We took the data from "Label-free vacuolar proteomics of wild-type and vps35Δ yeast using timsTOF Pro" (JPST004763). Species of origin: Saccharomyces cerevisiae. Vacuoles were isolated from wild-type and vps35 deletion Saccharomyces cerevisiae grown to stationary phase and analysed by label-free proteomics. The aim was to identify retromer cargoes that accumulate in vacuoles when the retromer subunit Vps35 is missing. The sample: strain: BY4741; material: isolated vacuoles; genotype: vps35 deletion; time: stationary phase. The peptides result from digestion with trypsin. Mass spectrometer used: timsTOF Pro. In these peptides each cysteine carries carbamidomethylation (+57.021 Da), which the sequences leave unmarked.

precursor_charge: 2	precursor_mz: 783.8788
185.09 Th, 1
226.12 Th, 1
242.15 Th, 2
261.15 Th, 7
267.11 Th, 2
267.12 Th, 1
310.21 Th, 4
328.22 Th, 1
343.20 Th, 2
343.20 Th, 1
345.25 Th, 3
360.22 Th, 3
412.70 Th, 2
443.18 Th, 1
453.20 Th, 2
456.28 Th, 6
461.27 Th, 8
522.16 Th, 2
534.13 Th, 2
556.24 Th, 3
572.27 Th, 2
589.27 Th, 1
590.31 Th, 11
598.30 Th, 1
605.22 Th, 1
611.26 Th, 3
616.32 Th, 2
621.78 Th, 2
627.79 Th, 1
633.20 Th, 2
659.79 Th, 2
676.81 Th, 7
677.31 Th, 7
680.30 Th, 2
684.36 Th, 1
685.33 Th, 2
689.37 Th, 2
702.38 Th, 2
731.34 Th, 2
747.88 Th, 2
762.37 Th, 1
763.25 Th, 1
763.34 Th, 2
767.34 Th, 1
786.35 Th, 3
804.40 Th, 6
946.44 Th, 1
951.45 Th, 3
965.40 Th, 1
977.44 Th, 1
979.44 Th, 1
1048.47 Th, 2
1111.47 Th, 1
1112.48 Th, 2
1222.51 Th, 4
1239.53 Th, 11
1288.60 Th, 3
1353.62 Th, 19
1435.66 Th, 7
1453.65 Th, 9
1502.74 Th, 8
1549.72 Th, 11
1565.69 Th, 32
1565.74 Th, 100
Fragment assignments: 261.15 [y2]; 360.22 [y3]; 461.27 [y4]; 590.31 [y5]; 689.37 [y6]; 804.40 [y7]; 951.45 [y8]; 1111.47 [y9]; 556.24 [y9 2+]; 1239.53 [y10]; 676.81 [y11 2+]; 1453.65 [y12]; 328.22 [b3]; 456.28 [b4]; 616.32 [b5]; 763.34 [b6]; 977.44 [b8]; 343.20 [y3-NH3]; 1222.51 [y10-NH3]; 611.26 [y10-H2O 2+]; 1435.66 [y12-H2O]; 310.21 [b3-H2O]; 598.30 [b5-H2O]; 1288.60 [b11-H2O]; 522.16 [int(CM(+15.99)DV)]; 677.31 [y11 2+ isotope]; 1112.48 [y9 isotope]
Possible identities: {"ITLQCM(+15.99)DVETVNK": "99%"}
Calculated monoisotopic mass: 1565.7429 Da
Precursor mass error: +0.1 ppm
Matched intensity: 35%
Cleavages seen: 11 of 12
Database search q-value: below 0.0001